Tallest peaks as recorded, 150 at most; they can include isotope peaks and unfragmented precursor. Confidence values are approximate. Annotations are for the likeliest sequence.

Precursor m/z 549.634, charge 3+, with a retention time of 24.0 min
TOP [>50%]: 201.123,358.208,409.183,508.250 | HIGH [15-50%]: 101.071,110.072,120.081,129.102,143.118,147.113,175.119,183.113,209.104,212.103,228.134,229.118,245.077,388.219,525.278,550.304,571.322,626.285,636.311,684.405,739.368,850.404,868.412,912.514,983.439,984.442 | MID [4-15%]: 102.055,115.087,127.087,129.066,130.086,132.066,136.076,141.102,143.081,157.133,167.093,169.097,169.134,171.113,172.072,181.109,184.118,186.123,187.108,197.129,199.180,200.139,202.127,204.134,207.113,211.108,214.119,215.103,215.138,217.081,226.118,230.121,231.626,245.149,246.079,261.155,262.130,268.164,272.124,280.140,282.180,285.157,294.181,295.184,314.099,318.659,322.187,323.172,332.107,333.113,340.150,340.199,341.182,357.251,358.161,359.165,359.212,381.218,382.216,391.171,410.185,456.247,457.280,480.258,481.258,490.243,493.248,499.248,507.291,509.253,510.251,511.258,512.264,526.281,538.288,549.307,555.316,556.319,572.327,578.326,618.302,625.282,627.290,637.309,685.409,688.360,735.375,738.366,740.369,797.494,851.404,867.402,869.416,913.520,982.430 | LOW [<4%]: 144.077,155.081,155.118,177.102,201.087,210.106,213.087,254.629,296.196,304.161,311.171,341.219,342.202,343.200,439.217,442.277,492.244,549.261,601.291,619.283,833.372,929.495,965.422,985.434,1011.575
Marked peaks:
ion	m/z
y1+ +K	147.113
y2+ +N	261.155
y3+ +P	358.208
y4+ +V	457.280
y5+ +N	571.322
y6+ +I	684.405
y7+ +L	797.494
y8+ +D	912.514
y9+ +V	1011.575
b2+ +HA	209.104
b3+ +A	280.140
b4+ +E	409.183
b5+ +V	508.250
b5++	254.629
b6+ +Q	636.311
b6++	318.659
b7+ +V	735.375
b8+ +D	850.404
y1-H2O+	129.102
y1-NH3+	130.086
y3-H2O+	340.199
y3-NH3+	341.182
b3-H2O+	262.130
b4-H2O+	391.171
b5-H2O+	490.243
b6-H2O+	618.302
b6-NH3+	619.283
b8-NH3+	833.372
a2+	181.109
a5+	480.258
internal AAE	272.124
internal NVP	311.171
internal LIN	341.219
internal DLI	342.202
internal EVQV	456.247
imm. Q	101.071
imm. E	102.055
imm. H	110.072
b2+ isotope	210.106
y3+ isotope	359.212
b4+ isotope	410.185
a5+ isotope	481.258
b5+ isotope	509.253
y5+ isotope	572.327
b6+ isotope	637.309
y6+ isotope	685.409
b8+ isotope	851.404
y8+ isotope	913.520
Call: HAAEVQVDLINVPNK, 0.99
PTMs: none
Cleavages seen: 13 of 14

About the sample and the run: Sample species: Methylomonas sp. Sample conditions: strain: DH-1; material: cells; medium: nitrate mineral salts medium with 20% methane. Protein digestion was performed with trypsin. Instrument: Q Exactive Plus (fragmentation by HCD).